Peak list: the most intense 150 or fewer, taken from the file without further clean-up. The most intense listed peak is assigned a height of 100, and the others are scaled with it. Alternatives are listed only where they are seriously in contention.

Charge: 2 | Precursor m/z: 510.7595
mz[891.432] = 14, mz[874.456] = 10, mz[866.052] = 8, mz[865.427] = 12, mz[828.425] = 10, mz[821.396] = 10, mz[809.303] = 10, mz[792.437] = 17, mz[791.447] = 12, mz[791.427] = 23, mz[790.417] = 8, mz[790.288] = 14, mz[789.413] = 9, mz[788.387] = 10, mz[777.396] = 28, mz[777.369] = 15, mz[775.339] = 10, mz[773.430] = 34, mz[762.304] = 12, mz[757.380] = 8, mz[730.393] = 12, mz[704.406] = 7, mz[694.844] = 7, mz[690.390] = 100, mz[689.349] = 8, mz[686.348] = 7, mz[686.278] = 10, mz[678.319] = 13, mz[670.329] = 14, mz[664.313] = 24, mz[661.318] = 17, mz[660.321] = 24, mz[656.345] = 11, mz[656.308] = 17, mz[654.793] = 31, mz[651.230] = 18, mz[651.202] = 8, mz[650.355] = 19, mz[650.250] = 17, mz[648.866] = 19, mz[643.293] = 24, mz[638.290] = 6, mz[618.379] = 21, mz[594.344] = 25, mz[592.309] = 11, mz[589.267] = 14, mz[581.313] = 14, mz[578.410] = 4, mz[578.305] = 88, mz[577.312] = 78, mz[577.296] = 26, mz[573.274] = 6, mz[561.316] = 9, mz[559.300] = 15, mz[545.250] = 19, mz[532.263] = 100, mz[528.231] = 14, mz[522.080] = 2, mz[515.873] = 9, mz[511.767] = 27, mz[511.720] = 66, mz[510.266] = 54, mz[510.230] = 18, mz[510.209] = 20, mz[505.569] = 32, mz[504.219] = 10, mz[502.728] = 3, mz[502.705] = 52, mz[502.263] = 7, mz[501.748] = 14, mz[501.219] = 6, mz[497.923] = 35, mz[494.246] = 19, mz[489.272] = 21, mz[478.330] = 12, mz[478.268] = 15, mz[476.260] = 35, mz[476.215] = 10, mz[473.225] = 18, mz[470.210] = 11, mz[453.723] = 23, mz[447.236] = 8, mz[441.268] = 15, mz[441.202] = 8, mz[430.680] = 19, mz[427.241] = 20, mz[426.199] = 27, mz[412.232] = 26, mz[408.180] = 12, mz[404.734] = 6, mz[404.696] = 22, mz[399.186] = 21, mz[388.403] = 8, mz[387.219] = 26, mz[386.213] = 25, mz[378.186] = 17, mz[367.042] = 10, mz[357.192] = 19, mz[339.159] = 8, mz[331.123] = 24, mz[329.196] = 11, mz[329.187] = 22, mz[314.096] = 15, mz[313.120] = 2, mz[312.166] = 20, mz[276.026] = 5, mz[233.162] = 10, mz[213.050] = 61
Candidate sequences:
  DNTLTFGPR (0.99)
Modifications: none; Formula: C44H69N13O15; Mass error: +0.8 ppm; Explained intensity: 24%; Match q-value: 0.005; Protein's organism: Escherichia coli; Observed mass: 1019.504 Da; Order taken from the database: D1-N2, G7-R9
Peaks accounted for:
213.050	b2-NH3
312.166	y3-NH3
313.120	b3-H2O
314.096	b3-NH3
329.196	y3
331.123	b3
387.219	y7-H2O 2+
426.199	b4-H2O
476.260	y4
501.748	precursor-H2O 2+
528.231	b5-NH3
545.250	b5
559.300	y5-H2O
577.312	y5
690.390	y6
773.430	y7-H2O
791.447	y7

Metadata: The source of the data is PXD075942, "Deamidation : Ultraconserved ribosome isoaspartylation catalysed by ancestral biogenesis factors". Species sampled: Escherichia coli. The study asks how the conserved isoaspartate in ribosomal protein uS11 is installed, showing that YbeY in bacteria, mitochondria and plastids and Fap7 in eukaryotes and archaea catalyse it. This dataset holds a single bottom-up proteomics run of an Escherichia coli protein sample used to examine uS11 deamidation and isoaspartylation. Proteins precipitated twice in cold methanol, washed in 80% methanol, reduced with DTT; 100 ng injected on nanoElute 2 with Aurora Elite C18 column (45 min gradient) coupled to timsTOF Pro 2, data-dependent acquisition. Sample conditions: dose: 100 ng injected. Proteolysis was carried out with trypsin. Instrument used: timsTOF Pro 2.